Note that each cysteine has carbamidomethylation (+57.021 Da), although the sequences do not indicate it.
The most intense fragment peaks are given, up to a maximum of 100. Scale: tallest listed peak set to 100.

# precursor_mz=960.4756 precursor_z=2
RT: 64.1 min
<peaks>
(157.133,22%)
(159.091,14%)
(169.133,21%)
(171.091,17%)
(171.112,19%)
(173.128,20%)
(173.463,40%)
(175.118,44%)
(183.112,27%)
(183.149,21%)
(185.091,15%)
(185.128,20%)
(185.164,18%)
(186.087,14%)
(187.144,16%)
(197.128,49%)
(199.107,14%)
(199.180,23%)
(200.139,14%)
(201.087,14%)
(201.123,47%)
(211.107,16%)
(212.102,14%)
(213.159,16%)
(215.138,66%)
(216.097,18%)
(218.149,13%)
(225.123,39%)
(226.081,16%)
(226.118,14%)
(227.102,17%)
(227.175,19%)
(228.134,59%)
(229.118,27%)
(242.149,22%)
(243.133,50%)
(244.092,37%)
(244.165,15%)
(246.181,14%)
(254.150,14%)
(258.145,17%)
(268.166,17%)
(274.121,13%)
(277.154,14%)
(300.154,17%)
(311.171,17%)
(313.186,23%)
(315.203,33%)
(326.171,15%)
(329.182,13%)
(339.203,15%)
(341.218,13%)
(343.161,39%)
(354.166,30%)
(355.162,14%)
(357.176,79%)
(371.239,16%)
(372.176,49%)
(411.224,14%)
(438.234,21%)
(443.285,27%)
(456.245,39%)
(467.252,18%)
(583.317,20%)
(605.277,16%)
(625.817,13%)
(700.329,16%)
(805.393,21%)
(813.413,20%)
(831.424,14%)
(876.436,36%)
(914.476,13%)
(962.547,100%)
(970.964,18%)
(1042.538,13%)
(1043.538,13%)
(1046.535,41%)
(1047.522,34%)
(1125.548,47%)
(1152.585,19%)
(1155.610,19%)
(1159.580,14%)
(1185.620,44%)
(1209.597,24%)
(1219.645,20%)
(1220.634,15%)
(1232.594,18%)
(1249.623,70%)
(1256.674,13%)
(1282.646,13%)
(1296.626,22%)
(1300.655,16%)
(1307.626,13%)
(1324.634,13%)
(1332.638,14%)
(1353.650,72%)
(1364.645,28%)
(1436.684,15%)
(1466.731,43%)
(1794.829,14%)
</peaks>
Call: EIELADPFENM[Oxidation]GAQLVK [0.90]
Mods: oxidation on M11
Intensity explained: 18%
Bonds covered: 5 of 16
Annotated peaks:
  246.181 y2
  1249.623 y11
  1364.645 y12
  243.133 b2
  372.176 b3
  1185.620 y11-CH4SO
  1232.594 y11-NH3
  1300.655 y12-CH4SO
  225.123 b2-H2O
  354.166 b3-H2O
  467.252 b4-H2O
  215.138 a2

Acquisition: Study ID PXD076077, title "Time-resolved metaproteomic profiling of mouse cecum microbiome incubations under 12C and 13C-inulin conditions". The protease here was trypsin. Setup: Orbitrap Fusion, HCD.